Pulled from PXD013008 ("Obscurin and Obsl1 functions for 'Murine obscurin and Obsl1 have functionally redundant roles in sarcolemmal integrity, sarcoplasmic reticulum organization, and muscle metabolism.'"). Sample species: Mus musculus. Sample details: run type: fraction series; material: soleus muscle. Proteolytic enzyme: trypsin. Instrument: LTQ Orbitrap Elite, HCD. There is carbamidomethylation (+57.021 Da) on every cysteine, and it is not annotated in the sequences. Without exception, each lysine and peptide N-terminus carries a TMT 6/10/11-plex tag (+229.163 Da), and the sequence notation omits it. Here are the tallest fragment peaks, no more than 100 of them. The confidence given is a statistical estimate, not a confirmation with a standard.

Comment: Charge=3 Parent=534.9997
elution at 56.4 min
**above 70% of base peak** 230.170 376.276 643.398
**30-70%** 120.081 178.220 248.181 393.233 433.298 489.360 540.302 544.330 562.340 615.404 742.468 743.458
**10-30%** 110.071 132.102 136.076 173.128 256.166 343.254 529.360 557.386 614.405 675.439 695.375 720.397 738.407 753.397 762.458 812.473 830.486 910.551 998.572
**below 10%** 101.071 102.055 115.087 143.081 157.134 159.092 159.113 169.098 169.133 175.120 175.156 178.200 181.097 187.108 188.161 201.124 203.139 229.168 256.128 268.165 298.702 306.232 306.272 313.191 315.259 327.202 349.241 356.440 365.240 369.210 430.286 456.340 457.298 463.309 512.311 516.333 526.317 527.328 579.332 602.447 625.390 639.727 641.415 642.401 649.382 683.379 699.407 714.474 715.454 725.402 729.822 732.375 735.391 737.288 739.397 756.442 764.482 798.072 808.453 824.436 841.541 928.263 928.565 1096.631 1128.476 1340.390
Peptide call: LGGSVVVSLEGK
Estimated confidence: very strong, 99%
Competing matches: none close
Modified residues: only the fixed ones | Formula: C66[13C]8H129N15[15N]2O21 | Calculated mass: 1601.9758 Da | Share of listed intensity explained: 42% | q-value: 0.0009 | Taxon: Mus musculus | Measured neutral mass: 1601.977 Da | Residues the ladder does not order: none
Assignments:
102.06	imm(E)
230.17	tag ion
315.26	a1
343.25	b1
376.28	y1
433.30	y2
457.30	b3
516.33	a4
526.32	b4-H2O
544.33	b4
562.34	y3
615.40	a5
625.39	b5-H2O
643.40	b5
714.47	a6
742.47	b6
762.46	y5
841.54	b7
910.55	b8-H2O
928.57	b8